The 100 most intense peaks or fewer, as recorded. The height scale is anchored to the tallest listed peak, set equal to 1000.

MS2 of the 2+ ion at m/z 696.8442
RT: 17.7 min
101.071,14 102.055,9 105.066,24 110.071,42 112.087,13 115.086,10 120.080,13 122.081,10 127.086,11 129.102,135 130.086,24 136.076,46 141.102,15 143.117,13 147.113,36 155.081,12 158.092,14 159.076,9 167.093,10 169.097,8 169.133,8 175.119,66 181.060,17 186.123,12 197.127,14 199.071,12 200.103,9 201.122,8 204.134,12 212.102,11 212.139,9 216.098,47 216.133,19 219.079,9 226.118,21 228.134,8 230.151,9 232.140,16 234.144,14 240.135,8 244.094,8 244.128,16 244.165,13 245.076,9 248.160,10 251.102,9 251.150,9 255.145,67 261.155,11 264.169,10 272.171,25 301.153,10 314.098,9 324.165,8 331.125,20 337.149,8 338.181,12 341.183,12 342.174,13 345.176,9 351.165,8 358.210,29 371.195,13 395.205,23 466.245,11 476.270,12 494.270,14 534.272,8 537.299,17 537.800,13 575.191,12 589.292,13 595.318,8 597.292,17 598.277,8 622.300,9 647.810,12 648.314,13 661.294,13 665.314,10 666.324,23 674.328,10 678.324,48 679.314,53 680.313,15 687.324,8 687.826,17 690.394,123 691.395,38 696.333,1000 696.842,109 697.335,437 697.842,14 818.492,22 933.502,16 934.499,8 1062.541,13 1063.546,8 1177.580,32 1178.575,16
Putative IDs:
#1 SQDEDKPVVYGR (confidence 99%)
Modified residues: none | Elemental formula: C59H93N17O22 | Theoretical neutral mass: 1391.6681 Da | Precursor error: +4.1 ppm | Measured neutral mass: 1391.674 Da | Order taken from the database: S1-Q2, P7-V8
Explained peaks: 175.119 y1, 232.140 y2, 395.205 y3, 494.270 y4, 690.394 y6, 818.492 y7, 933.502 y8, 1062.541 y9, 1177.580 y10, 589.292 y10++, 216.098 b2, 331.125 b3, 575.191 b5, 158.092 y1-NH3, 199.071 b2-NH3, 314.098 b3-NH3, 687.826 parent-H2O++, 696.842 parent++, 341.183 int DKP, 101.071 imm(Q), 102.055 imm(E), 112.087 imm(R-NH3), 136.076 imm(Y), 691.395 y6 M+1, 934.499 y8 M+1, 1063.546 y9 M+1, 1178.575 y10 M+1

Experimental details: Sample species: Arabidopsis thaliana. Biotin-RNA bound to streptavidin beads, pull-down from 7-day-old seedling lysate, elution by boiling in SDS loading buffer, SDS-PAGE, LC-MS/MS (Q Exactive HF-X), spectral counting. Conditions of this sample: material: 7-day-old seedling lysate. Digestion enzyme: trypsin. What were the spectra measured on? Q Exactive HF-X.